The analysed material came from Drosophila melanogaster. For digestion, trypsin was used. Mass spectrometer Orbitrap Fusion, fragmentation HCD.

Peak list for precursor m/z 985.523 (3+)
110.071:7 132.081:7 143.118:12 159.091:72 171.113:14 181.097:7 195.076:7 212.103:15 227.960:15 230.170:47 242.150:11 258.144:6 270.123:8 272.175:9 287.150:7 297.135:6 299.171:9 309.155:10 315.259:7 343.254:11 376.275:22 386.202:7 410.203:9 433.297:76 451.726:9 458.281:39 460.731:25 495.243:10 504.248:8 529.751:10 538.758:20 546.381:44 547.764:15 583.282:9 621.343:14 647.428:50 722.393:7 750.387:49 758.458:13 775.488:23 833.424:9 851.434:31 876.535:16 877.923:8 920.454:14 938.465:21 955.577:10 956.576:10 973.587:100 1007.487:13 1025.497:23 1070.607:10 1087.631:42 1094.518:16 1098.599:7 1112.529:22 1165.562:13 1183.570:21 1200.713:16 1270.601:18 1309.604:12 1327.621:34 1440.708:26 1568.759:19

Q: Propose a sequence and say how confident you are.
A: [TMT6plex]-IDYETSSSASGLQWLNPTQTLGK[TMT6plex], very strong, 99%

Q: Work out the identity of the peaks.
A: internal GL-CO = 143.118 | immonium W = 159.091 | internal GL = 171.113 | internal NP = 212.103 | cleaved tag = 230.170 | internal LQ = 242.150 | internal SGL = 258.144 | internal GLQ = 299.171 | a1 = 315.259 | b1 = 343.254 | y1 = 376.275 | internal SGLQ = 386.202 | y2 = 433.297 | b2 = 458.281 | y3 = 546.381 | b3 = 621.343 | y4 = 647.428 | a4 = 722.393 | b4 = 750.387 | y5-NH3 = 758.458 | y5 = 775.488 | b5-H2O = 833.424 | b5 = 851.434 | y6 = 876.535 | b6-H2O = 920.454 | b6 = 938.465 | y7-H2O = 955.577 | y7-H2O isotope = 956.576 | y7 = 973.587 | b7-H2O = 1007.487 | b7 = 1025.497 | y8-NH3 = 1070.607 | y8 = 1087.631 | b8-H2O = 1094.518 | b8 = 1112.529 | b9-H2O = 1165.562 | b9 = 1183.570 | y9 = 1200.713 | b10 = 1270.601 | b11-H2O = 1309.604 | b11 = 1327.621 | b12 = 1440.708 | b13 = 1568.759

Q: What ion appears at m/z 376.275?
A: At m/z 376.275 the ion is y1, which denotes the last residue (K), charge 1+.